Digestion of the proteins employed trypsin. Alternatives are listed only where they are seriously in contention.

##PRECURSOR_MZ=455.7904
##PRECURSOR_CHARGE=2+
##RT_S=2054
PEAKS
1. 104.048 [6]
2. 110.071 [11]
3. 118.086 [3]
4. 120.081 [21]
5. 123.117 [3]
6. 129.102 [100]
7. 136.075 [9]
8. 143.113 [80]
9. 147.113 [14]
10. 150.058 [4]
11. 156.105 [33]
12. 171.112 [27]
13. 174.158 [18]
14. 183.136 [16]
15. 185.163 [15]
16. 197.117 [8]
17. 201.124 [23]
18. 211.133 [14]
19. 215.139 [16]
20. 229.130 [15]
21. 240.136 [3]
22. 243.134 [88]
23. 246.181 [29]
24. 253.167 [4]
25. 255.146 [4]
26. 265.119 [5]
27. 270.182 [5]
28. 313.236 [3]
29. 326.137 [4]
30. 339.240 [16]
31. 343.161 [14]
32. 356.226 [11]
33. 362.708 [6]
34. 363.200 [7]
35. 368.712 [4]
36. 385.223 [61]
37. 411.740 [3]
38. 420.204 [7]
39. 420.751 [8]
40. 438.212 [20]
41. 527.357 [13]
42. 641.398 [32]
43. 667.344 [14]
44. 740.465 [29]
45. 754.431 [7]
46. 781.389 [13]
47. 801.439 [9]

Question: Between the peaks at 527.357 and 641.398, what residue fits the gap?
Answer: For a gap of 114.041, the match is asparagine (N), with residue mass 114.043.

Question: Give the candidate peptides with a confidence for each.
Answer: GLVNAPIKV (very strong, 99%)

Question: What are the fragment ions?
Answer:
ion	m/z
y6	641.398
y2	246.181
y7	740.465
b2	171.112
y5	527.357
b3	270.182
y1	118.086